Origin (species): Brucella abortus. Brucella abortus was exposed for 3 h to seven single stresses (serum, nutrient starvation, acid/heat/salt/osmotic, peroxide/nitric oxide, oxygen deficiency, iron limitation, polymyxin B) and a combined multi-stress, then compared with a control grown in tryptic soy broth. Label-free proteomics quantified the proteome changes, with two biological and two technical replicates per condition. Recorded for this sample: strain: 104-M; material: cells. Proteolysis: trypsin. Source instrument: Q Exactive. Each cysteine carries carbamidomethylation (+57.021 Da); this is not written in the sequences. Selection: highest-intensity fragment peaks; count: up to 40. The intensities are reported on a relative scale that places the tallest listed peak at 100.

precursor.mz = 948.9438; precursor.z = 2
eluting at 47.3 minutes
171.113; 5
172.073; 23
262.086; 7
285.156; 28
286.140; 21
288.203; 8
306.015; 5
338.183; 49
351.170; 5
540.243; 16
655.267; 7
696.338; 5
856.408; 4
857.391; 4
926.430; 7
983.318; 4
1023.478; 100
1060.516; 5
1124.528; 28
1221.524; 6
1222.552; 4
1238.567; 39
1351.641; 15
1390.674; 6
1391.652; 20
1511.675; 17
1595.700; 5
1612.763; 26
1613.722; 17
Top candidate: NGITCLNTPGTIDSDYR (very strong)
Modified residues: only the fixed ones | Chemical formula: C78H125N23O30S | Calculated mass: 1895.8683 Da | Mass error: +2.5 ppm | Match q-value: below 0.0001 | From protein: Deoxyuridine 5'-triphosphate nucleotidohydrolase (dut, Q57BK5) | Protein positions: 83-99 | Observed mass: 1895.873 Da
Marked peaks: 171.113 = int(GI), 172.073 = b2, 262.086 = int(TC), 285.156 = b3, 338.183 = y2, 540.243 = y4, 655.267 = y5, 856.408 = b8-18, 857.391 = b8-17, 926.430 = y8, 1023.478 = y9, 1124.528 = y10, 1221.524 = y11-17, 1238.567 = y11, 1351.641 = y12, 1511.675 = y13, 1595.700 = y14-17